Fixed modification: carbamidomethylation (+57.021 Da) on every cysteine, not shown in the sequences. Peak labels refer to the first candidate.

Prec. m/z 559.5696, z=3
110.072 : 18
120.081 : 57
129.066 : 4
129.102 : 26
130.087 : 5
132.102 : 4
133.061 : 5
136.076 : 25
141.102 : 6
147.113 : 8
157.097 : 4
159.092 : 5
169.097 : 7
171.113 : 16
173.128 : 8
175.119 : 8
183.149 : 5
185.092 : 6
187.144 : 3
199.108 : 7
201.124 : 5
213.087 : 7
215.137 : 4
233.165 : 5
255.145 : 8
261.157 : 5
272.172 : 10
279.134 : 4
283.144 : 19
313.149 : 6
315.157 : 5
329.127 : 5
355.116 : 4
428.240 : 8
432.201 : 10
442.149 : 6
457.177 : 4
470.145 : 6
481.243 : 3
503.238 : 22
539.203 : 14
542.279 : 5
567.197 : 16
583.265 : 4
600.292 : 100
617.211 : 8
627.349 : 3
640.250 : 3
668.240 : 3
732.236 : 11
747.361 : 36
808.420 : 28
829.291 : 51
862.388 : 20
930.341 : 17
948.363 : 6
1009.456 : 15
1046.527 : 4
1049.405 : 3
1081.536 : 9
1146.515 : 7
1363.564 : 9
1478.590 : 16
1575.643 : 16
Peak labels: 175.12 y1 +R | 272.17 y2 +P | 432.20 y3 +C | 503.24 y4 +A | 600.29 y5 +P | 747.36 y6 +F | 862.39 y7 +D | 1009.46 y8 +F | 1146.52 y9 +H | 1363.56 y11 +CG | 1478.59 y12 +D | 1575.64 y13 +P | 199.11 b2 +TP | 668.24 b6 | 930.34 b8 +FD | 539.20 b9(2+) +F | 255.15 y2-NH3 | 583.27 y5-NH3 | 171.11 a2 | 640.25 a6 | 141.10 internal-PA-CO | 169.10 internal-PA | 185.09 internal-PD-CO | 213.09 internal-PD | 329.13 internal-PAC | 355.12 internal-CGH | 470.15 internal-DCGH | 567.20 internal-PDCGH | 110.07 immonium H | 120.08 immonium F
Suggested sequence: TPDCGHFDFPACPR
Confidence: 0.99
Formula: C72H101N21O22S2
Monoisotopic mass: 1675.6871 Da
Error: -0.1 ppm
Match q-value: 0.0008
Order taken from the database: C4-G5

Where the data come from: The sample is from Mus musculus. The enzyme used for digestion was trypsin. MS/MS acquired on Q Exactive. Fragments with a clear isotope pattern were recalculated as singly charged ions.